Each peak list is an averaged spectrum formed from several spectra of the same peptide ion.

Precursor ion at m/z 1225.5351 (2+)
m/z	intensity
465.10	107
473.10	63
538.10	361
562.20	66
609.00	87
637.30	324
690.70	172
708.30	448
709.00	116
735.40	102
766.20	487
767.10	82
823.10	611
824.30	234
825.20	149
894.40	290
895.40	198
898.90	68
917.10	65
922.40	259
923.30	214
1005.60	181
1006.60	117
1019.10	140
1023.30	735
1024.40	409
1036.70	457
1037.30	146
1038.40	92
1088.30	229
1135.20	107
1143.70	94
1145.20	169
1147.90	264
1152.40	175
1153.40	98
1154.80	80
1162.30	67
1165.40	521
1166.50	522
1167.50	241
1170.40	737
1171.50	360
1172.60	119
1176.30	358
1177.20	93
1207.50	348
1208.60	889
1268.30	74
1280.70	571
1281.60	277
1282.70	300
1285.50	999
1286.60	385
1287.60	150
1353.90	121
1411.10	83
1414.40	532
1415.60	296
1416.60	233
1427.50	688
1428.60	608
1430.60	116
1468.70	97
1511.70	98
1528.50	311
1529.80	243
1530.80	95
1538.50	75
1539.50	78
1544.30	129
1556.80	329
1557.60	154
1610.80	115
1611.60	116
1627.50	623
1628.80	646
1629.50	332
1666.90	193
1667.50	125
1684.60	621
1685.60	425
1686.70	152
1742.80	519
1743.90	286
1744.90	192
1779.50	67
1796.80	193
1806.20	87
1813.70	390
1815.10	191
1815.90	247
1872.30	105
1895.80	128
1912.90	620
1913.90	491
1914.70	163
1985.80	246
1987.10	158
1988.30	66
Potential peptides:
- VHDLNEDAEFDENGVEVFDEK, probability 99%
Mods: none
Elemental formula: C105H152N26O42
Calculated monoisotopic mass: 2449.0557 Da
Share of listed intensity explained: 61%
Backbone bonds with an ion: 13 of 20
From protein: RNA polymerase sigma factor RpoS (rpoS, P13445)
Position in protein: 8-28
Protein's organism: Escherichia coli
Order not fixed by the main ion series: H2-L4, N5-E6, G14-V15, F18-K21
Explained peaks:
| m/z | ion |
|---|---|
| 465.10 | b4 |
| 538.10 | y4 |
| 562.20 | b5-17 |
| 637.30 | y5 |
| 708.30 | b6 |
| 766.20 | y6 |
| 767.10 | y6 iso1 |
| 823.10 | b7 |
| 894.40 | b8 |
| 895.40 | b8 iso1 |
| 922.40 | y8 |
| 1023.30 | b9 |
| 1024.40 | b9 iso1 |
| 1152.40 | b10-18 or b20^2 |
| 1165.40 | y10 |
| 1170.40 | b10 |
| 1171.50 | b10 iso1 |
| 1176.30 | y20^2 |
| 1268.30 | b11-17 |
| 1280.70 | y11 |
| 1281.60 | y11 iso1 |
| 1285.50 | b11 |
| 1286.60 | b11 iso1 |
| 1414.40 | b12 |
| 1415.60 | b12 iso1 |
| 1427.50 | y12 |
| 1428.60 | y12 iso1 |
| 1528.50 | b13 |
| 1538.50 | y13-18 |
| 1539.50 | y13-17 |
| 1556.80 | y13 |
| 1627.50 | y14 |
| 1667.50 | b15-17 |
| 1684.60 | b15 |
| 1685.60 | b15 iso1 |
| 1742.80 | y15 |
| 1743.90 | y15 iso1 |
| 1813.70 | b16 |
| 1895.80 | b17-17 |
| 1912.90 | b17 |
| 1913.90 | b17 iso1 |
| 1985.80 | y17 |

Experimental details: organism=Escherichia coli. Tandem mass spectra were obtained by CID. Low-resolution MS/MS; allow 0.5 m/z on fragment masses.